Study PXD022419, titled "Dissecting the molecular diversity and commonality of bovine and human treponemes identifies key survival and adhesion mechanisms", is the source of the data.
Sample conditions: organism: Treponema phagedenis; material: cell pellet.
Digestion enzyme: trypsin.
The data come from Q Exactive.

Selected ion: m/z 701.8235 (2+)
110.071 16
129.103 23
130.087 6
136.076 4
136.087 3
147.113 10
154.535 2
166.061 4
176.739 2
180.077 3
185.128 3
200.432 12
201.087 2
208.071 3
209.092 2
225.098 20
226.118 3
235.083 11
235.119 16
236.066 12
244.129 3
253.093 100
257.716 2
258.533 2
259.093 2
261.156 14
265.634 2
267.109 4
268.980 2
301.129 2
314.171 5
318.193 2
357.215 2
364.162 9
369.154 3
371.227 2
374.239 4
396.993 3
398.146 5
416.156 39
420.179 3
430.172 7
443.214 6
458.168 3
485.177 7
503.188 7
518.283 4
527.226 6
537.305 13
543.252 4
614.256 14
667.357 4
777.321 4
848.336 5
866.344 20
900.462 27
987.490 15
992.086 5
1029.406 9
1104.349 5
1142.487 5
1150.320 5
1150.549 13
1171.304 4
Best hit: N[+0.9840]HYSPHEYLNK
Match confidence: firm, 99%
Also possible: none
PTMs: deamidation on N1
Elemental formula: C63H87N17O20
Monoisotopic mass: 1401.6313 Da
Precursor mass error: +0.8 ppm
Intensity explained: 79%
Neutral mass: 1401.632 Da
Stretches of unproven order: N1-H2, P5-H6
Peaks accounted for:
253.093  b2
416.156  b3
900.462  y7
129.103  y1-H2O
225.098  a2
866.344  b7
110.071  immonium H
235.119  int PH
987.490  y8
261.156  y2
1150.549  y9
537.305  y4
236.066  b2-NH3
235.083  b2-H2O
147.113  y1
364.162  int PHE
1029.406  b8
485.177  b4-H2O
430.172  int HEY
503.188  b4
527.226  int PHEY
130.087  y1-NH3
398.146  b3-H2O
1142.487  b9
848.336  b7-H2O
374.239  y3
136.076  immonium Y
543.252  int HEYL
267.109  int HE
369.154  b6++
244.129  y2-NH3
357.215  y3-NH3
301.129  int HY